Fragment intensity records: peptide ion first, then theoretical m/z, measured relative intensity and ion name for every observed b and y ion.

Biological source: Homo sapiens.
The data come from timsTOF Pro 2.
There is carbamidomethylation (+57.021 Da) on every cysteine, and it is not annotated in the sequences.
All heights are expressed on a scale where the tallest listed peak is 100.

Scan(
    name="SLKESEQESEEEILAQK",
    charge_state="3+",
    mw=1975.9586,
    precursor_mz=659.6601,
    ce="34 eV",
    mass_to_charge=np.array([401.701, 459.293, 545.293, 572.377, 674.336, 701.419, 802.394, 830.462, 888.929, 931.437, 959.504, 1046.536, 1147.511, 1175.579]),
    RelativeIntensity=np.array([58, 39, 69, 54, 62, 68, 39, 49, 100, 75, 18, 53, 20, 50]),
    annotation=["b7++", "y4+", "b5+", "y5+", "b6+", "y6+", "b7+", "y7+", "y15++", "b8+", "y8+", "y9+", "b10+", "y10+"]
)

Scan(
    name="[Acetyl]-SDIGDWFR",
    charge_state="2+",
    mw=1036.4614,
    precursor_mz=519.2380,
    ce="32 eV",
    mass_to_charge=np.array([322.187, 415.182, 508.267, 623.294, 680.315, 793.399, 908.426]),
    RelativeIntensity=np.array([33, 19, 59, 29, 100, 27, 26]),
    annotation=["y2+", "b4+", "y3+", "y4+", "y5+", "y6+", "y7+"]
)

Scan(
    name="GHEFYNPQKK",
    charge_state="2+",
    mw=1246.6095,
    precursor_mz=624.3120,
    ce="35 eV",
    mass_to_charge=np.array([324.130, 403.266, 471.199, 500.319, 614.362, 634.262, 748.305, 777.425, 924.494, 1053.536, 1101.511]),
    RelativeIntensity=np.array([100, 14, 31, 63, 42, 35, 14, 87, 20, 39, 31]),
    annotation=["b3+", "y3+", "b4+", "y4+", "y5+", "b5+", "b6+", "y6+", "y7+", "y8+", "b9+"]
)